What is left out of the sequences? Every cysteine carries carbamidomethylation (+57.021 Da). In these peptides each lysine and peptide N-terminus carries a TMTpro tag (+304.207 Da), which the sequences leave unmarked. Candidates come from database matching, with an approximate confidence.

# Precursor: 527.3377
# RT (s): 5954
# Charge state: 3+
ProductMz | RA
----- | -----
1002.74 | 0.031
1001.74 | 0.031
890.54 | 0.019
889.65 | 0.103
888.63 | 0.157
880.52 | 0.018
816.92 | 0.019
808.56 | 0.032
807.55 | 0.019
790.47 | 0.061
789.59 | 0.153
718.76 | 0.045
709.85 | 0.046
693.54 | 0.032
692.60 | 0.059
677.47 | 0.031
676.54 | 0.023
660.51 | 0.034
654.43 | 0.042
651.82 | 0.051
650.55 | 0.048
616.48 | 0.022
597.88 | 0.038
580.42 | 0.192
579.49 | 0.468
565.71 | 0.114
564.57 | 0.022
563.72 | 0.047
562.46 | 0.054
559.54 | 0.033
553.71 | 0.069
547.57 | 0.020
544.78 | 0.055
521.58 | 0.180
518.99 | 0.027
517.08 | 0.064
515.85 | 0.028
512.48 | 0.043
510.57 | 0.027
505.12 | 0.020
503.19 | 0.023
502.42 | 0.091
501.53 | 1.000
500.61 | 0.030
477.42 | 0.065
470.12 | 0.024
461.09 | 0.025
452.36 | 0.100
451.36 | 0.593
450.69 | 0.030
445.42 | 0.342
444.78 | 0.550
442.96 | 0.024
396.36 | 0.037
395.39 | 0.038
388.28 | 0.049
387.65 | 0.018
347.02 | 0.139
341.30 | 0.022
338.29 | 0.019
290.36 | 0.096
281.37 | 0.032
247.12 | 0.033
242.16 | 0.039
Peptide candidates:
1) EIIEVLQK [99%]
Formula: C60[13C]14H128N12[15N]4O20 | Calculated mass: 1578.9842 Da | Precursor error: +4.5 ppm | Explained intensity: 70% | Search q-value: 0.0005 | Source protein: Pumilio homolog 3 (PUM3, Q15397) | Species: Homo sapiens | Observed mass: 1578.991 Da | Order not fixed by the main ion series: E1-I2
Fragment matches:
290.36 y2^2
347.02 y3^2
395.39 b4^2
444.78 b5^2
451.36 y1
452.36 y1 iso1
501.53 b6^2
521.58 prec-18^3
547.57 b2
562.46 y2-17
565.71 b7^2
579.49 y2
580.42 y2 iso1
660.51 b3
692.60 y3
693.54 y3 iso1
789.59 b4
790.47 b4 iso1
888.63 b5
889.65 b5 iso1
1001.74 b6

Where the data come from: In terms of species, the sample is from Homo sapiens. The sample: strain: Ramos; material: cells. The protease here was trypsin. Acquired with CID fragmentation. Fragment m/z values are accurate only to about 0.5.